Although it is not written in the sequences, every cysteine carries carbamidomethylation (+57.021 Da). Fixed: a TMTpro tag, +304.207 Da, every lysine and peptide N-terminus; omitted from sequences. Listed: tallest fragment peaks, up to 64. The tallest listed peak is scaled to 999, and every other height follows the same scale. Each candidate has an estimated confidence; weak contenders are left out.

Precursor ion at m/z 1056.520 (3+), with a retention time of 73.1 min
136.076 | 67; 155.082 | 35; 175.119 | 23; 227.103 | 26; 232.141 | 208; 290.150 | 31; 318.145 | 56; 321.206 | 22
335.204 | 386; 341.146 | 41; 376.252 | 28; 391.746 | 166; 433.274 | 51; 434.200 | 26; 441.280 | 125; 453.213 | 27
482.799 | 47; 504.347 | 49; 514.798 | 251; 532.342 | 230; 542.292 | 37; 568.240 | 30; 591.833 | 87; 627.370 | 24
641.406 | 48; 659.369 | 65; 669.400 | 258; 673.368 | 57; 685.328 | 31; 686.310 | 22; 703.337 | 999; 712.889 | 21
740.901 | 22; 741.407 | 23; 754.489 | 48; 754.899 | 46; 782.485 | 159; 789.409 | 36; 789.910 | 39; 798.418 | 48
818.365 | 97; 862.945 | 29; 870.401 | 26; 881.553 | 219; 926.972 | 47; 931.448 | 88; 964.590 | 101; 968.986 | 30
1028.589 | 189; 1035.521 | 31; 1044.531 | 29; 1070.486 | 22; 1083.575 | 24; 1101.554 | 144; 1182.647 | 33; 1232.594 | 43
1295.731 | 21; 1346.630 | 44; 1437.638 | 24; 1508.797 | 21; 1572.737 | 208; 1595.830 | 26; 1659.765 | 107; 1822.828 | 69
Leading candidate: AGVHIVM(+15.99)PGYYSPENMGLLDPATSDGR
How sure: very high
Other contenders: -
Matched intensity: 90%
Bond coverage: 21 of 26
Protein: Glycerol-3-phosphate dehydrogenase, mitochondrial (Gpd2, Q64521)
Residues: 313-339
Species: Mus musculus
Cleavage: one end was not made by the enzyme
Order taken from the database: P8-G9, P13-E14, P21-T23, S24-D25
What each peak is:
175.119 → y1
232.141 → y2
434.200 → y4
703.337 → y7
818.365 → y8
931.448 → y9
1044.531 → y10
1101.554 → y11
1232.594 → y12
1346.630 → y13
1572.737 → y15
1659.765 → y16
1822.828 → y17
1070.486 → y20^2
376.252 → b1
433.274 → b2
532.342 → b3
669.400 → b4
335.204 → b4^2
782.485 → b5
391.746 → b5^2
881.553 → b6
441.280 → b6^2
1028.589 → b7
514.798 → b7^2
591.833 → b9^2
673.368 → b10^2
1508.797 → b11
754.899 → b11^2
1595.830 → b12
798.418 → b12^2
685.328 → y7-18
686.310 → y7-17
964.590 → b7-64
789.409 → b12-18^2
504.347 → a3
641.406 → a4
754.489 → a5
155.082 → PG internal
227.103 → PE internal
318.145 → PGY internal
341.146 → PEN internal
568.240 → PGYYS internal
136.076 → imm Y
789.910 → b12-18^2 M+1

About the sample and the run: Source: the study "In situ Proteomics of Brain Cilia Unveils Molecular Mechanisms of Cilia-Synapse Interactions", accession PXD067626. Taxonomy: Mus musculus. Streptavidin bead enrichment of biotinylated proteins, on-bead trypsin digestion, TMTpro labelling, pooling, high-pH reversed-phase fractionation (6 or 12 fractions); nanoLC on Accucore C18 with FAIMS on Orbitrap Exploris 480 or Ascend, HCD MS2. Sample details: extract: streptavidin-enriched biotinylated proteins; fraction: fraction 6. The protein sample was treated with trypsin for digestion. The experiment used HCD for fragmentation.